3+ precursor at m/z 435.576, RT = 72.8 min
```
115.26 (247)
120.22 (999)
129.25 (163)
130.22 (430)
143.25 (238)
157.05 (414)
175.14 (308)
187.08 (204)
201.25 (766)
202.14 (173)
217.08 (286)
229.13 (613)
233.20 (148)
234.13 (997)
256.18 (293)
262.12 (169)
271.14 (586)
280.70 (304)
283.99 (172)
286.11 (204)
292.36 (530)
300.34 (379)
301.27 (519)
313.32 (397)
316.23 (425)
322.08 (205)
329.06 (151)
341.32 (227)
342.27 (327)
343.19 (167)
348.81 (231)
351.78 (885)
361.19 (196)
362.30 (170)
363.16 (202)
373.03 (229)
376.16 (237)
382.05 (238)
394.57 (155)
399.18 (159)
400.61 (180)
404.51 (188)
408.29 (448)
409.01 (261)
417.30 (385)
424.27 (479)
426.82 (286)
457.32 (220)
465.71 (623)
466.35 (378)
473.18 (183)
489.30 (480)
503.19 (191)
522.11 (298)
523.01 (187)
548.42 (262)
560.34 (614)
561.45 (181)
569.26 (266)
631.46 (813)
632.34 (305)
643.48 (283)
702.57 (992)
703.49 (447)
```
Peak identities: 120.22 immonium F, 234.13 a2, 262.12 b2, 316.23 y5^2, 348.81 y9^3, 351.78 y6^2, 408.29 y7^2, 465.71 y8^2, 489.30 y3, 560.34 y4, 561.45 y4+i, 631.46 y5, 632.34 y5+i, 702.57 y6, 703.49 y6+i
Interpretation: NFLDIAAAWRK [99%]
Modified residues: none
Elemental formula: C61H93N17O15
Theoretical neutral mass: 1303.7037 Da
Backbone bonds with an ion: 7 of 10
Neutral mass: 1303.706 Da
Order not shown by the fragments: N1-F2, W9-K11

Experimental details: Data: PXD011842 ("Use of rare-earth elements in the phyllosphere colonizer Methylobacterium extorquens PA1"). In terms of species, the sample is from Methylorubrum extorquens PA1. Conditions of this sample: strain: PA1; material: bacterial cells; setting: in planta (Arabidopsis thaliana phyllosphere). Enzymatic digestion was performed using trypsin. Fragmentation: HCD; instrument: Orbitrap Fusion. The fragment scans are low resolution (about ±0.5 m/z).